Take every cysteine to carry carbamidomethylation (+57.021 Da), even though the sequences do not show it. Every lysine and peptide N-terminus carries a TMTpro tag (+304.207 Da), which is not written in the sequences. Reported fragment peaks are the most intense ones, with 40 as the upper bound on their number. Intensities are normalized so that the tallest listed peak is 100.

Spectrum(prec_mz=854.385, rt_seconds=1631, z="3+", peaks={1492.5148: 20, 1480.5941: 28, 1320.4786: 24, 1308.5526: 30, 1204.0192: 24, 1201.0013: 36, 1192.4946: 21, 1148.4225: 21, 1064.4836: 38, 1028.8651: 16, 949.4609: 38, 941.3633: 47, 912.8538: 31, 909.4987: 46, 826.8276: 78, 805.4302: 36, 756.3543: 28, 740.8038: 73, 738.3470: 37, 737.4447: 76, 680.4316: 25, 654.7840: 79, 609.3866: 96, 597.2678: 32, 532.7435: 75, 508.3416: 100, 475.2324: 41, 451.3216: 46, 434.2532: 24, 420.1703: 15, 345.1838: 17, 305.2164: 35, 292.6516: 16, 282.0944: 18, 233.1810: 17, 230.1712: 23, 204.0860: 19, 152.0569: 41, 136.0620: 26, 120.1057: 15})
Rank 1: ERDEDDEDGDGDGDGATGK, probability 99%
Explained intensity: 69% | Backbone bonds with an ion: 12 of 18 | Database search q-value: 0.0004 | Source protein: Methionine aminopeptidase 2 (METAP2, P50579) | Protein positions: 80-98 | Taxon: Homo sapiens
Interpreted peaks:
| m/z | ion |
|---|---|
| 508.34 | y2 |
| 609.39 | y3 |
| 654.78 | b8++ |
| 826.83 | b12++ |
| 737.44 | y5 |
| 532.74 | b6++ |
| 740.80 | b10++ |
| 941.36 | b15++ |
| 451.32 | y1 |
| 909.50 | y7 |
| 475.23 | b5++ |
| 949.46 | b5 |
| 1064.48 | b6 |
| 305.22 | intact tag |
| 597.27 | b7++ |
| 912.85 | b14++ |
| 1308.55 | b8 |
| 1480.59 | b10 |
| 680.43 | y4 |
| 434.25 | b1 |

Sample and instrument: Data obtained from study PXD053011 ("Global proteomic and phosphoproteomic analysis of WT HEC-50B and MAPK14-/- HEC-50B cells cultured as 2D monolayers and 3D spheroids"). The sample was prepared from Homo sapiens. Sample details: strain: HEC-50B; material: cells; time: 12 days culture; extract: phosphopeptides (Fe-NTA enrichment); mixed conditions: wild type and MAPK14 knockout, 2D monolayer and 3D spheroid; fraction: 2. The digest was prepared with trypsin. For these measurements the instrument was Orbitrap Exploris 480 and fragmentation was done by HCD.